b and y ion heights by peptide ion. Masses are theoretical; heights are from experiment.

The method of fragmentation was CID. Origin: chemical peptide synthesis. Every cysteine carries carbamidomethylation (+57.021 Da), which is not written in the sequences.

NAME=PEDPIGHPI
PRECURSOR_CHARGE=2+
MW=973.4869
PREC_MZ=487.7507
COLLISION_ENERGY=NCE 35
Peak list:
- 227.10 <32> = b2
- 229.15 <50> = y2
- 317.19 <1> = y6(2+)
- 342.13 <79> = b3
- 366.21 <3> = y3
- 373.68 <10> = b7(2+)
- 374.70 <4> = y7(2+)
- 422.20 <6> = b8(2+)
- 423.24 <16> = y4
- 439.18 <4> = b4
- 536.32 <5> = y5
- 552.27 <8> = b5
- 609.29 <4> = b6
- 633.37 <100> = y6
- 746.35 <74> = b7
- 748.40 <89> = y7
- 877.44 <13> = y8
//

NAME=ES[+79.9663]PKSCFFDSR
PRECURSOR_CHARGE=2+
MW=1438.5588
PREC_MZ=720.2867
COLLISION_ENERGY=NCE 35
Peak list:
- 262.15 <14> = y2
- 377.18 <2> = y3
- 458.67 <7> = b7(2+)
- 459.69 <7> = y7(2+)
- 524.25 <2> = y4
- 532.20 <2> = b8(2+)
- 572.27 <19> = y9(2+)
- 671.31 <100> = y5
- 918.38 <4> = y7
- 1063.40 <1> = b8
//

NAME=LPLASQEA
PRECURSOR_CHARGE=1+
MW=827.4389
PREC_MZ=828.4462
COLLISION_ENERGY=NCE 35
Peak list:
- 324.23 <5> = b3
- 347.16 <2> = y3
- 395.27 <18> = b4
- 434.19 <4> = y4
- 482.30 <12> = b5
- 505.23 <9> = y5
- 610.36 <42> = b6
- 618.31 <3> = y6
- 715.36 <21> = y7
- 739.40 <100> = b7
//